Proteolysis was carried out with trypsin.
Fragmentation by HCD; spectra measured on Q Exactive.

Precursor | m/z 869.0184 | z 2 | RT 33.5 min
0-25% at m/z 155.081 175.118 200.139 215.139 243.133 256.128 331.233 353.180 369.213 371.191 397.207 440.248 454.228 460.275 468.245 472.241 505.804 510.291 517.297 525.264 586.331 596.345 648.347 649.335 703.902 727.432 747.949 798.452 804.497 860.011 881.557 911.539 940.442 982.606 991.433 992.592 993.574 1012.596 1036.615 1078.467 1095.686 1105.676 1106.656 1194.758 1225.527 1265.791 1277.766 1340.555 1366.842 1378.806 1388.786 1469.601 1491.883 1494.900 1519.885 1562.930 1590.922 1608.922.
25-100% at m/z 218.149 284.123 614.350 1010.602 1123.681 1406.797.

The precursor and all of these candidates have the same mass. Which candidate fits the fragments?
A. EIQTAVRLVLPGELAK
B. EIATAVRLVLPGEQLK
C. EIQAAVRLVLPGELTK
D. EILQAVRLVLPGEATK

The answer is A. Matched b and y fragment ions: 26 for A, 6 for B, 7 for C and 5 for D.

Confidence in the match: very high, 99%
Explained peaks:
155.081	int PG
200.139	y2-H2O
215.139	a2
218.149	y2
243.133	b2
284.123	int PGE
331.233	y3
353.180	b3-H2O
371.191	b3
397.207	int LPGE
454.228	b4-H2O
460.275	y4
468.245	int PGELA
472.241	b4
505.804	b9++
517.297	y5
525.264	b5-H2O
596.345	y6-H2O
614.350	y6
703.902	b13++
727.432	y7
747.949	y14++
798.452	b7
804.497	y15++
860.011	p-H2O++
911.539	b8
982.606	a9
992.592	b9-H2O
993.574	b9-NH3
1010.602	b9
1095.686	y10
1105.676	b10-H2O
1106.656	b10-NH3
1123.681	b10
1194.758	y11
1265.791	y12
1277.766	b12
1366.842	y13
1378.806	a13
1388.786	b13-H2O
1406.797	b13
1491.883	a14
1494.900	y14
1519.885	b14
1562.930	a15
1590.922	b15